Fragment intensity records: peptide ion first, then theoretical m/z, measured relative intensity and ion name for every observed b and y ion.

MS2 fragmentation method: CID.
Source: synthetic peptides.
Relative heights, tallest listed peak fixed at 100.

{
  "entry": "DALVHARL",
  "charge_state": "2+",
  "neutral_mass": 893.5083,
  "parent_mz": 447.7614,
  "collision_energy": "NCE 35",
  "mz": [187.0713, 248.6532, 288.2030, 298.1874, 300.1554, 354.7294, 359.2401, 382.2141, 390.2480, 399.2238, 496.2990, 536.2827, 595.3674, 607.3198, 708.4515],
  "intensity": [16, 15, 5, 27, 57, 49, 26, 17, 45, 15, 100, 11, 57, 3, 7],
  "ion": ["b2", "y4++", "y2", "y5++", "b3", "y6++", "y3", "b7++", "y7++", "b4", "y4", "b5", "y5", "b6", "y6"]
}

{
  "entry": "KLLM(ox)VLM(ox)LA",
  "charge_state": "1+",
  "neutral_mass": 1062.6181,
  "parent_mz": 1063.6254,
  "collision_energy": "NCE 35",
  "mz": [502.3058, 601.3742, 709.3623, 714.4583, 822.4464, 861.4937, 935.5304, 974.5777],
  "intensity": [4, 16, 2, 35, 5, 31, 86, 100],
  "ion": ["b4", "b5", "y6", "b6", "y7", "b7", "y8", "b8"]
}

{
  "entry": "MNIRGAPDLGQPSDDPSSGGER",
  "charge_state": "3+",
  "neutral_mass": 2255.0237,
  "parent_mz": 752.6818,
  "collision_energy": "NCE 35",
  "mz": [345.1643, 418.2045, 484.7527, 505.2365, 513.2635, 515.2759, 552.2336, 577.2928, 592.2686, 616.2629, 625.8192, 643.3344, 644.7736, 669.3351, 689.3213, 701.3157, 726.8486, 740.3872, 784.3621, 804.3483, 807.3555, 855.4141, 871.3848, 876.4045, 919.3752, 948.4313, 968.4982, 1006.4072, 1025.5197, 1041.4633, 1103.4600, 1153.5782],
  "intensity": [2, 1, 7, 2, 3, 2, 100, 50, 1, 4, 3, 11, 6, 3, 16, 4, 7, 4, 10, 6, 9, 5, 1, 1, 5, 1, 8, 4, 6, 3, 51, 43],
  "ion": ["y7++", "y4", "b9++", "y5", "b10++", "b4", "y11++", "b11++", "y6", "y12++", "b12++", "b6", "y13++", "b13++", "y7", "y14++", "b14++", "b7", "b15++", "y8", "y16++", "b8", "y18++", "b17++", "y9", "b19++", "b9", "y10", "b10", "b21++", "y11", "b11"]
}

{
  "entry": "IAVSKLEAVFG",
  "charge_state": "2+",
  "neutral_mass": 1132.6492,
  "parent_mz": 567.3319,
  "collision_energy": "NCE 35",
  "mz": [185.1284, 223.1077, 284.1969, 322.1761, 371.2289, 393.2133, 456.2816, 475.2713, 499.3239, 510.7899, 522.2559, 529.8159, 612.4079, 635.3399, 741.4505, 763.4349, 812.4876, 850.4669, 911.5560, 949.5353, 1020.5724],
  "intensity": [5, 43, 3, 3, 2, 11, 14, 10, 4, 2, 4, 53, 6, 3, 24, 3, 12, 13, 100, 25, 2],
  "ion": ["b2", "y2", "b3", "y3", "b4", "y4", "b9++", "y9++", "b5", "y10++", "y5", "b10++", "b6", "y6", "b7", "y7", "b8", "y8", "b9", "y9", "y10"]
}

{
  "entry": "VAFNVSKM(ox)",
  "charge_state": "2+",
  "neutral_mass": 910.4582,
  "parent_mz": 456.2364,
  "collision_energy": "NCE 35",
  "mz": [166.0532, 171.1128, 294.1482, 318.1812, 371.1836, 373.7134, 381.1802, 406.7022, 432.2242, 480.2487, 531.2925, 594.2916, 618.3246, 741.3600, 746.4196, 812.3971],
  "intensity": [26, 27, 12, 12, 77, 2, 87, 6, 20, 32, 34, 49, 6, 100, 35, 13],
  "ion": ["y1", "b2", "y2", "b3", "y6++", "b7++", "y3", "y7++", "b4", "y4", "b5", "y5", "b6", "y6", "b7", "y7"]
}

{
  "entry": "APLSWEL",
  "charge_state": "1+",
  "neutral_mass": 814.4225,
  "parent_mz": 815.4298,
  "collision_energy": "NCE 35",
  "mz": [261.1445, 282.1812, 369.2133, 447.2238, 534.2559, 555.2925, 647.3399, 684.3351, 744.3926],
  "intensity": [3, 8, 12, 6, 7, 28, 2, 100, 11],
  "ion": ["y2", "b3", "b4", "y3", "y4", "b5", "y5", "b6", "y6"]
}

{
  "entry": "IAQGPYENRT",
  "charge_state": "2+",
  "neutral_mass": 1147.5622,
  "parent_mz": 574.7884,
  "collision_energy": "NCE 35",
  "mz": [185.1284, 276.1666, 313.1870, 370.2085, 390.2096, 418.6985, 467.2613, 482.7278, 515.2593, 518.2463, 519.2521, 630.3246, 682.3155, 759.3672, 779.3682, 836.3897, 873.4101, 964.4483, 1029.5112, 1035.4854],
  "intensity": [5, 3, 14, 9, 19, 2, 2, 100, 37, 24, 12, 2, 3, 5, 39, 86, 2, 11, 1, 4],
  "ion": ["b2", "y2", "b3", "b4", "y3", "y7++", "b5", "y8++", "b9++", "y9++", "y4", "b6", "y5", "b7", "y6", "y7", "b8", "y8", "b9", "y9"]
}

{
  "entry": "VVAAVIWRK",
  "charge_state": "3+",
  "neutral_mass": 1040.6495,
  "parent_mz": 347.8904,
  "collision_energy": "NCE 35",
  "mz": [199.1441, 386.7451, 422.2636, 471.7978],
  "intensity": [10, 1, 100, 15],
  "ion": ["b2", "y6++", "y7++", "y8++"]
}

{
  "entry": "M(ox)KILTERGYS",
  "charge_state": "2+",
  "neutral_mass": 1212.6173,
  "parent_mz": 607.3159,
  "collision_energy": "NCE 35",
  "mz": [269.1132, 276.1376, 326.1347, 389.2217, 413.2087, 444.7522, 469.7507, 473.2629, 482.2358, 502.3058, 533.7982, 554.7946, 611.2784, 712.3260, 732.3961, 825.4101, 938.4942, 1066.5891],
  "intensity": [1, 16, 2, 40, 2, 4, 2, 3, 9, 100, 6, 64, 1, 31, 2, 92, 58, 1],
  "ion": ["y2", "b2", "y3", "b3", "y7++", "b7++", "y8++", "b8++", "y4", "b4", "y9++", "b9++", "y5", "y6", "b6", "y7", "y8", "y9"]
}

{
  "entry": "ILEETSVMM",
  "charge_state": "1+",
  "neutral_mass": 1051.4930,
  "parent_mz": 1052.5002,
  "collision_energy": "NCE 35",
  "mz": [356.2180, 467.1992, 485.2606, 568.2469, 586.3083, 673.3403, 697.2896, 772.4087, 826.3321, 903.4492],
  "intensity": [4, 4, 8, 18, 12, 20, 4, 100, 4, 67],
  "ion": ["b3", "y4", "b4", "y5", "b5", "b6", "y6", "b7", "y7", "b8"]
}

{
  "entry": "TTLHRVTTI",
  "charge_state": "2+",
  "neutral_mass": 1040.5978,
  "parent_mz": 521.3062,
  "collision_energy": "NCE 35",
  "mz": [203.1026, 233.1496, 295.1870, 305.1770, 316.1867, 334.1973, 354.7112, 363.7165, 405.2350, 420.2585, 433.2657, 453.2456, 455.7589, 470.7823, 589.3668, 609.3467, 708.4152, 726.4257, 809.4628, 839.5098, 910.5105],
  "intensity": [16, 20, 2, 2, 4, 5, 15, 39, 34, 100, 6, 17, 69, 19, 53, 17, 31, 76, 27, 35, 2],
  "ion": ["b2", "y2", "y5++", "b5++", "b3", "y3", "b6++", "y6++", "b7++", "y7++", "y4", "b4", "b8++", "y8++", "y5", "b5", "b6", "y6", "b7", "y7", "b8"]
}